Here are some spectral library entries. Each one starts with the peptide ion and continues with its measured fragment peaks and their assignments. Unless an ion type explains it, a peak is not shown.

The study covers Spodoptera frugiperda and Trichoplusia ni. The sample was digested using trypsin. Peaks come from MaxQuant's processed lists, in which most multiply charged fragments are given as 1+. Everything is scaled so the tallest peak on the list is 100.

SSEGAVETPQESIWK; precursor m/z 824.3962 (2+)
[129.066:17] <int(GA)>
[129.102:33] <y1-H2O>
[130.086:18] <y1-NH3>
[147.076:17] <a2>
[147.113:32] <y1>
[157.061:23] <b2-H2O>
[159.092:15] <Imm-W>
[171.113:10] <int(AV)>
[175.071:23] <b2>
[187.071:17] <int(EG)>
[199.071:14] <int(SE-H2O)>
[201.123:8] <int(SI)>
[217.082:11] <int(SE)>
[226.118:31] <int(PQ)>
[228.134:11] <int(GAV)>
[229.117:13] <int(VE)>
[240.097:10] <int(QE-H2O)>
[258.108:28] <int(QE)>
[274.101:15] <int(SEG)>
[286.103:28] <b3-H2O>
[327.129:14] <int(QES-H2O)>
[327.166:10] <int(TPQ)>
[333.191:38] <y2>
[343.124:18] <b4-H2O>
[345.138:10] <int(QES)>
[355.162:65] <int(PQE)>
[361.136:13] <b4>
[404.177:13] <a5>
[414.160:26] <b5-H2O>
[432.172:26] <b5>
[442.193:21] <int(PQES)>
[446.280:8] <y3>
[533.308:29] <y4>
[555.281:10] <int(PQESI)>
[662.351:17] <y5>
[741.353:9] <int(PQESIW)>
[887.461:100] <y7>
[988.508:46] <y8>
[1099.543:21] <y9-H2O>
[1117.550:56] <y9>
[1216.620:37] <y10>
[1344.682:9] <y12>
Match probability: 99%